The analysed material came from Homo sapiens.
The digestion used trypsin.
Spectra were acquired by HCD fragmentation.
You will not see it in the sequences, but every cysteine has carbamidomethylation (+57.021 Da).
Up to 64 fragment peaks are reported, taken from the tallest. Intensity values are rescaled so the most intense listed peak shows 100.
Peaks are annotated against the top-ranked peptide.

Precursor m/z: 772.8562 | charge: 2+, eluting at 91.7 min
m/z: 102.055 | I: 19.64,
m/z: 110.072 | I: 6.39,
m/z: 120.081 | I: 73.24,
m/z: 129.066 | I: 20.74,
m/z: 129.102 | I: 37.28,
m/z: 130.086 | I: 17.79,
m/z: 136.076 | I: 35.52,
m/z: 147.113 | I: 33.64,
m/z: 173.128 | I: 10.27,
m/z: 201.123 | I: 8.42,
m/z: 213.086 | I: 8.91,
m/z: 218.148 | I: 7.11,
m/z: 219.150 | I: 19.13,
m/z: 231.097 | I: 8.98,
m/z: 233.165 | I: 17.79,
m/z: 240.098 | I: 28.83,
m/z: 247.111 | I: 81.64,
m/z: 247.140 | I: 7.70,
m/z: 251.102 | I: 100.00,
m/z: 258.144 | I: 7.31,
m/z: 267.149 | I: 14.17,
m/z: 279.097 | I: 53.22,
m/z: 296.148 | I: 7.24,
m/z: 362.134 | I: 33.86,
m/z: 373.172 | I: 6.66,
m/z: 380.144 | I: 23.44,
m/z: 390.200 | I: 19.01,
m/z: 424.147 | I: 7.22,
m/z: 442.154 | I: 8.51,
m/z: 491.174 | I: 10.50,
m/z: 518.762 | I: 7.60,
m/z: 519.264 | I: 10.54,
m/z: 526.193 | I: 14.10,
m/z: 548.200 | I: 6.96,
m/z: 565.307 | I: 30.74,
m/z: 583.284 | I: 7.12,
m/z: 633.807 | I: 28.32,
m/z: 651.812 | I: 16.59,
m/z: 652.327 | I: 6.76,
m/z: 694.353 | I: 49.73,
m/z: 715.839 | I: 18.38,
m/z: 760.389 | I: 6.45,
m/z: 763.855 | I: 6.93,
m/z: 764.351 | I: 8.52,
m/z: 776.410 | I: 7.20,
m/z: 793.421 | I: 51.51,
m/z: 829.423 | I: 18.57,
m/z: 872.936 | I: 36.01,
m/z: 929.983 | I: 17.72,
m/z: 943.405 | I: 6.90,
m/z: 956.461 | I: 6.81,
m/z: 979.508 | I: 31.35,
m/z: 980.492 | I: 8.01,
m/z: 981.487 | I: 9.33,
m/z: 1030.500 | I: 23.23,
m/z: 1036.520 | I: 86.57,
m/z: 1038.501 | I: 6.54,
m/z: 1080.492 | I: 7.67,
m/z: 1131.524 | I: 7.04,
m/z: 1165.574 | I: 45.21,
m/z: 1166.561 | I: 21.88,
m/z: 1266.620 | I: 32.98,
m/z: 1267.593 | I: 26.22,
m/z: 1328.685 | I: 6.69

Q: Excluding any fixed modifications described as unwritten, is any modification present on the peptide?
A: No, nothing to report.

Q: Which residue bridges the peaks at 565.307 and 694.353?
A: The gap amounts to 129.046; the matching residue is glutamate (E) at residue mass 129.043.

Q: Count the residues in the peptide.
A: 12 amino acid residues.

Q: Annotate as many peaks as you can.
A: y1 +K at 147.11, y4 +FRD at 565.31, y5 +E at 694.35, y6 +V at 793.42, y7 +W at 979.51, y8 +G at 1036.52, y8²⁺ at 518.76, y9 +E at 1165.57, y9²⁺ at 583.28, y10 +T at 1266.62, y10²⁺ at 633.81, b2 +DY at 279.10, b3 +T at 380.14, y1-H2O at 129.10, y1-NH3 at 130.09, b3-H2O at 362.13, b4-H2O at 491.17, b5-H2O at 548.20, a2 at 251.10, parent-H2O²⁺ at 763.86, parent-NH3²⁺ at 764.35, int. TE-H2O at 213.09, int. TE at 231.10, E immonium at 102.06, F immonium at 120.08, Y immonium at 136.08

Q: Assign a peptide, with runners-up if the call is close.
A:
- DYTEGWVEFRDK - very high

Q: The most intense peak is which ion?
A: Peak at m/z 251.102, assigned a2: the first 2 residues (DY), charge 1+, minus CO.

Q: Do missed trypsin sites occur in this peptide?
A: 1 altogether: after R10.